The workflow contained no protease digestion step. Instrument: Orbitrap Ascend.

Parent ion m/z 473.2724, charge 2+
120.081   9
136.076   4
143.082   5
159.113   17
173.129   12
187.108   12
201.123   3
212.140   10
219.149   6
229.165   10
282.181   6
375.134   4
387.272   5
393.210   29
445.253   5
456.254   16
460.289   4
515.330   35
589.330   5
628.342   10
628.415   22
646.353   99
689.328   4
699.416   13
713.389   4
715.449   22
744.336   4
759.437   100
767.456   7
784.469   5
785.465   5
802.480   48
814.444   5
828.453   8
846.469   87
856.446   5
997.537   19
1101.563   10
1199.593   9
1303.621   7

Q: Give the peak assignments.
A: y7 (759.437); y6 (646.353); y8 (846.469); a2 (159.113); int LGER (456.254); int SL-CO (173.129); b2 (187.108); y6-H2O (628.342); y8-H2O (828.453); b3-H2O (282.181); b8 (814.444); y5 (589.330); y4 (460.289); b7 (713.389); int SL (201.123)

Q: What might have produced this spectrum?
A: VSLGERATI
Match confidence: high, 99%
Alternatives: none close

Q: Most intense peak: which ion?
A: That peak, m/z 759.437, is y7: the last 7 residues (LGERATI), charge 1+.